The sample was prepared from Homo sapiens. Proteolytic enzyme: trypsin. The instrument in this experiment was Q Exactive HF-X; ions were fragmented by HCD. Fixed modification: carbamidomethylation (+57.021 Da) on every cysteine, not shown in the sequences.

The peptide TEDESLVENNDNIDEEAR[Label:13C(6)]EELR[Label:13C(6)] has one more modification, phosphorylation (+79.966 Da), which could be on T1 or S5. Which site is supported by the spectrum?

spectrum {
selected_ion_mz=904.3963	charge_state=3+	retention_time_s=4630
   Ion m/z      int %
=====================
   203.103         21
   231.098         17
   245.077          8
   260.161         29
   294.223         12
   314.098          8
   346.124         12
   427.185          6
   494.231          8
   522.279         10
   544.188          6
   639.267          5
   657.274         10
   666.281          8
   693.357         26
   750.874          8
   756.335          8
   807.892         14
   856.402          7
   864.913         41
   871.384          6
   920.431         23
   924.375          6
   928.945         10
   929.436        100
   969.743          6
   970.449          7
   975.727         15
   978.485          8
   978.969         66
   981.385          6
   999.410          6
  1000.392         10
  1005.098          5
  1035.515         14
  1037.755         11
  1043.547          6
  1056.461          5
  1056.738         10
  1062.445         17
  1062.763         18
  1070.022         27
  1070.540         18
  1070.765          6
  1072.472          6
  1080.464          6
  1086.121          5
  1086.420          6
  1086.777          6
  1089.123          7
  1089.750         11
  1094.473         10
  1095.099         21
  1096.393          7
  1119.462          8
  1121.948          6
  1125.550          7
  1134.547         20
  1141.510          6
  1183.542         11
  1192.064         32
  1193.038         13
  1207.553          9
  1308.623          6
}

Looking at b2 at 231.098, b3 at 346.124 and y19++ at 1183.542, the match is with S5, not with T1. Assigned site S5: TEDES[Phospho]LVENNDNIDEEAR[Label:13C(6)]EELR[Label:13C(6)].

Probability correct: 99%
Marked peaks: a2 at 203.103, b2 at 231.098, int(ED) at 245.077, y2 at 294.223, b3 at 346.124, y8++ at 522.279, b5-H3PO4 at 544.188, b6-H3PO4 at 657.274, y11++ at 693.357, y12++ at 750.874, b7-H3PO4 at 756.335, y13++ at 807.892, y14-NH3++ at 856.402, y14++ at 864.913, y15-H2O++ at 920.431, y15++ at 929.436, y16-NH3++ at 970.449, y16++ at 978.969, y17++ at 1035.515, y8 at 1043.547, y18-H3PO4++ at 1070.022, y19-H3PO4++ at 1134.547, y19++ at 1183.542, y20-H3PO4++ at 1192.064